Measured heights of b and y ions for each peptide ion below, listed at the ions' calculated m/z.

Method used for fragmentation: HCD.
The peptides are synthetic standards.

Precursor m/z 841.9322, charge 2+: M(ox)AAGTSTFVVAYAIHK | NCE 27
147.1128 = 60 = y1
219.0798 = 999 = b2
284.1717 = 370 = y2
290.1169 = 649 = b3
347.1384 = 140 = b4
397.2558 = 150 = y3
448.1860 = 190 = b5
468.2929 = 260 = y4
535.2181 = 50 = b6
618.3428 = 20 = y11^2
631.3562 = 280 = y5
636.2657 = 30 = b7
697.3774 = 40 = y13^2
702.3933 = 519 = y6
732.8959 = 230 = y14^2
768.4145 = 60 = y15^2
768.8794 = 60 = b15^2
783.3342 = 50 = b8
801.4617 = 609 = y7
882.4026 = 100 = b9
900.5302 = 400 = y8
981.4710 = 50 = b10
1047.5986 = 430 = y9
1052.5081 = 40 = b11
1148.6462 = 420 = y10
1235.6783 = 649 = y11
1286.6085 = 40 = b13
1336.7260 = 300 = y12
1393.7474 = 759 = y13
1464.7845 = 350 = y14
1535.8217 = 60 = y15

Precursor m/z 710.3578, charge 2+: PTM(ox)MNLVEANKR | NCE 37
175.1190 = 999 = y1
199.1077 = 440 = b2
303.2139 = 160 = y2
346.1431 = 330 = b3
417.2568 = 90 = y3
488.2939 = 589 = y4
617.3365 = 919 = y5
716.4050 = 999 = y6
829.4890 = 769 = y7
943.5320 = 919 = y8
1074.5724 = 889 = y9

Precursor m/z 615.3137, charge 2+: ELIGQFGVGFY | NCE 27
182.0812 = 999 = y1
243.1339 = 170 = b2
329.1496 = 300 = y2
356.2180 = 50 = b3
386.1711 = 140 = y3
485.2395 = 60 = y4
541.2980 = 100 = b5
542.2609 = 70 = y5
688.3665 = 110 = b6
689.3293 = 190 = y6
745.3879 = 120 = b7
844.4564 = 190 = b8
874.4094 = 40 = y8
901.4778 = 440 = b9
987.4935 = 30 = y9
1048.5463 = 240 = b10

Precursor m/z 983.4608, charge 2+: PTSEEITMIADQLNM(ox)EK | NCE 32
147.1128 = 70 = y1
199.1077 = 330 = b2
276.1554 = 70 = y2
286.1397 = 130 = b3
415.1823 = 370 = b4
423.1908 = 140 = y3
537.2337 = 440 = y4
544.2249 = 999 = b5
650.3178 = 150 = y5
657.3090 = 360 = b6
758.3567 = 230 = b7
778.3763 = 230 = y6
884.4106 = 50 = y15^2
889.3972 = 110 = b8
893.4033 = 210 = y7
964.4404 = 470 = y8
1077.5245 = 290 = y9
1208.5649 = 200 = y10
1309.6127 = 500 = y11
1422.6967 = 140 = y12

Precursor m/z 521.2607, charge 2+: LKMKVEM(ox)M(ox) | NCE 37
166.0532 = 999 = y1
242.1863 = 310 = b2
313.0887 = 513 = y2
373.2268 = 203 = b3
442.1312 = 108 = y3
464.7187 = 230 = y7^2
541.1996 = 122 = y4
669.2946 = 297 = y5
729.4327 = 81 = b6
800.3351 = 945 = y6
928.4301 = 175 = y7

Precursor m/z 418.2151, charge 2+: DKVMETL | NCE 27
132.1019 = 999 = y1
233.1496 = 420 = y2
244.1292 = 150 = b2
302.1440 = 30 = b5^2
343.1976 = 140 = b3
352.6678 = 30 = b6^2
474.2381 = 200 = b4
603.2807 = 330 = b5
704.3284 = 360 = b6
720.3961 = 10 = y6

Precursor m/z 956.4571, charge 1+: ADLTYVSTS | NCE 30
187.0713 = 93 = b2
207.0975 = 163 = y2
294.1296 = 163 = y3
300.1554 = 488 = b3
401.2031 = 999 = b4
556.2613 = 93 = y5
564.2664 = 813 = b5
663.3348 = 325 = b6
750.3668 = 70 = b7

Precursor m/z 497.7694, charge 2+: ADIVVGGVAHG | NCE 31
187.0713 = 140 = b2
213.0982 = 709 = y2
284.1353 = 320 = y3
300.1554 = 969 = b3
383.2037 = 50 = y4
399.2238 = 310 = b4
440.2252 = 140 = y5
497.2467 = 949 = y6
596.3151 = 999 = y7
695.3835 = 490 = y8
808.4676 = 50 = y9